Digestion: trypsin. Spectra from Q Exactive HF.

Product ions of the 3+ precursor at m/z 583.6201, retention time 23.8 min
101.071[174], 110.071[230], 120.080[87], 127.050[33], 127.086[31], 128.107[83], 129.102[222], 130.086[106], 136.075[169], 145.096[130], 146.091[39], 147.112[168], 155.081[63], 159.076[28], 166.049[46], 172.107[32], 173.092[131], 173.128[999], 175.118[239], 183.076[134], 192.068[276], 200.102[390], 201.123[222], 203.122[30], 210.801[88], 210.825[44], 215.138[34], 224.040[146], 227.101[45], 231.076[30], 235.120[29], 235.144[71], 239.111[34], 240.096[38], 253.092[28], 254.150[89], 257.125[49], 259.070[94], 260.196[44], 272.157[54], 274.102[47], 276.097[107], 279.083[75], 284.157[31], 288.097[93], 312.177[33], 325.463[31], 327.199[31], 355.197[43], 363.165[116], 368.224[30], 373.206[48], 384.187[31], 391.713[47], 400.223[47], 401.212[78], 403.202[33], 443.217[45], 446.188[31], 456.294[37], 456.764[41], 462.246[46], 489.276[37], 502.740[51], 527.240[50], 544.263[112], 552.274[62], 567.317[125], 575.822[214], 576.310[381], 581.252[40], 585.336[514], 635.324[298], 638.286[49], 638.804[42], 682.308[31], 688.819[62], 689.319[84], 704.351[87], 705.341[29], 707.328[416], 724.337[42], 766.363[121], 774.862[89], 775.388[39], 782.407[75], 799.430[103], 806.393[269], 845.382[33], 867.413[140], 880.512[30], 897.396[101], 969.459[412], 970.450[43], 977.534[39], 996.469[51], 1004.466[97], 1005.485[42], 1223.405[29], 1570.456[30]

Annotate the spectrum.
147.112 is y1 +K, 260.196 is y2 +I, 704.351 is y6, 867.413 is y7 +Y, 1004.466 is y8 +H, 502.740 is y8 2+, 552.274 is y9 2+ +V, 688.819 is y12 2+ +TGD, 724.337 is y13 2+ +A, 774.862 is y14 2+ +T, 201.123 is b2 +TV, 373.206 is b4 +TA, 129.102 is y1-H2O, 130.086 is y1-NH3, 284.157 is b3-H2O, 355.197 is b4-H2O, 173.128 is a2, 254.150 is internal VTA-H2O, 272.157 is internal VTA, 274.102 is internal TGD, 101.071 is imm. Q, 110.071 is imm. H, 136.075 is imm. Y, 689.319 is y12 2+ M+1

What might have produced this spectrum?
#1 TVTATGDVHYSDNQIK | high, 99%

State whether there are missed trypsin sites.
Zero.

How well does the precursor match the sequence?
Calculated m/z: 583.6198; error: +0.4 ppm.

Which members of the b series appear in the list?
b2 and b4.

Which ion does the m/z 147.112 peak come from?
The peak at m/z 147.112 is y1: the last residue (K), charge 1+.